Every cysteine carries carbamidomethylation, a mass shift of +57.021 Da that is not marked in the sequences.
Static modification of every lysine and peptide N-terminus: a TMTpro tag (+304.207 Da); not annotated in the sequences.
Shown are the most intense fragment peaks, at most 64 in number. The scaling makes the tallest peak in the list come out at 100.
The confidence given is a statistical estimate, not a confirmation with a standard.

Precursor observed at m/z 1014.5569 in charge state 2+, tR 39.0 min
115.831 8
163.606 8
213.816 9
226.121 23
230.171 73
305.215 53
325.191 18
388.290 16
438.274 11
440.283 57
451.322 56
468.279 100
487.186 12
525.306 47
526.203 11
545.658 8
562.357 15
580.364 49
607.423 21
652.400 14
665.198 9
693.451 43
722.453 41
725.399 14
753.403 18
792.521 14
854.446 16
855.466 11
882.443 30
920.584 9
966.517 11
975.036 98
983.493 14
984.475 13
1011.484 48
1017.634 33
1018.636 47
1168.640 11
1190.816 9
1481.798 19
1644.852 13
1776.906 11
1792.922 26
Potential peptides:
* YGPMEEPQVIEK, probability 99%
Formula: C79[13C]14H148N16[15N]4O27S; Precursor mass error: +4.8 ppm; Explained intensity: 58%; Backbone bonds with an ion: 10 of 11; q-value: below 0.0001; Organism: Mus musculus; Precursor neutral mass: 2027.099 Da
Marked peaks:
PQ internal 226.121
whole tag 305.215
PQV internal 325.191
PQVI internal 438.274
a1 440.283
y1 451.322
b1 468.279
PMEE internal 487.186
b2 525.306
y2-H2O 562.357
y2 580.364
y3 693.451
a4 725.399
b4 753.403
y4 792.521
a5 854.446
b5 882.443
y5 920.584
a6 983.493
b6 1011.484
y6 1017.634

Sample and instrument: Material from Mus musculus was analysed. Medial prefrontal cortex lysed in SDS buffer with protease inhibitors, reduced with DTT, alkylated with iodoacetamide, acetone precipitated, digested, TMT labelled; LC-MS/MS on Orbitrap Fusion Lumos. Conditions of this sample: material: medial prefrontal cortex. Digested with trypsin. These spectra were measured on Orbitrap Fusion Lumos.